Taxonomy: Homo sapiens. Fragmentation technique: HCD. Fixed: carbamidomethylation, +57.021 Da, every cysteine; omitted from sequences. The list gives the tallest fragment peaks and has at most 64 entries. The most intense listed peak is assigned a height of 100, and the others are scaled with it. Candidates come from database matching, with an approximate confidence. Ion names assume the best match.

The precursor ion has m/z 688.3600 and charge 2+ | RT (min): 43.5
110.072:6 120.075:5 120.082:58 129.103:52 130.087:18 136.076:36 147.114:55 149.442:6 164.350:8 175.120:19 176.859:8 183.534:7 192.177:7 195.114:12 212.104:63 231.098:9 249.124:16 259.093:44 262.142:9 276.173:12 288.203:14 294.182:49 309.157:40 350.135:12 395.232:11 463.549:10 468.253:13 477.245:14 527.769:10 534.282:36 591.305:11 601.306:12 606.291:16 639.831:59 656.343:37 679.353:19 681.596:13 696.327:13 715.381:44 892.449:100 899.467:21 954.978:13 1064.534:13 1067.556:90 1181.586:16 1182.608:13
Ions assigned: y(1) = 147.114, y(2) = 294.182, y(3) = 395.232, y(5) = 656.343, y(7) = 899.467, y(9) = 1067.556, y(9)++ = 534.282, y(10)++ = 591.305, y(11)++ = 639.831, b(2) = 195.114, b(3) = 309.157, b(5) = 477.245, y(1)-H2O = 129.103, y(1)-NH3 = 130.087, y(2)-H2O = 276.173, p-H2O++ = 679.353, int. PN = 212.104, int. FT = 249.124, immonium F = 120.082
ID: PPNPAKDNFTFK (very high)
Mods: none; Monoisotopic mass: 1374.6932 Da; Error: +8.9 ppm; Explained intensity: 59%; Cleavages seen: 8 of 11; Organism: Homo sapiens